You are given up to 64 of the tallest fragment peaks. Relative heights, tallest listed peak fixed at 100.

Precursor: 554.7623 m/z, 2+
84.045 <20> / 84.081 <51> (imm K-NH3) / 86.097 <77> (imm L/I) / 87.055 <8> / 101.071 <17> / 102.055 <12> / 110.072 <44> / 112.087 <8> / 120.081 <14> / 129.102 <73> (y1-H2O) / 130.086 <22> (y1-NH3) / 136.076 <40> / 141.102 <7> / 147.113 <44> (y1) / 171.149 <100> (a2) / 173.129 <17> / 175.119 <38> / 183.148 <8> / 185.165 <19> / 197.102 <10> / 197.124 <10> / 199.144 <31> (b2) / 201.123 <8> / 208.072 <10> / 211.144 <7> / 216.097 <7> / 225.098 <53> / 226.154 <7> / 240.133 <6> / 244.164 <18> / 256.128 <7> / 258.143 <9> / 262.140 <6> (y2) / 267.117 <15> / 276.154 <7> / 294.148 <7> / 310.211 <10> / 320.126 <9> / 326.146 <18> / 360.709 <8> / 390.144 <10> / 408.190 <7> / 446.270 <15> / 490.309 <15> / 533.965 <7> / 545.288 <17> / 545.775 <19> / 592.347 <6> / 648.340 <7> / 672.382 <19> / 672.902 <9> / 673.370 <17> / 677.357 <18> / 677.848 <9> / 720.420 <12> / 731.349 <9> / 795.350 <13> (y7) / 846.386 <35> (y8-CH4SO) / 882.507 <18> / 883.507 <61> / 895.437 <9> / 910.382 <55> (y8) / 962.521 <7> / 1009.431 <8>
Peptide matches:
* VVDSM(ox)DALDK: 99%
Modifications: oxidation on M5
Chemical formula: C45H77N11O19S
Explained intensity: 39%
Bonds covered: 4 of 9
Neutral mass: 1107.510 Da

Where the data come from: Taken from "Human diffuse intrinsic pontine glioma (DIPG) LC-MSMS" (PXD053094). The biological material was derived from Homo sapiens. Sample details: material: anti-Flag immunoprecipitate from whole-cell lysate; extract: Flag affinity pull-down, SDS-PAGE gel bands. Protein digestion was performed with trypsin. These are HCD spectra acquired on Q Exactive HF.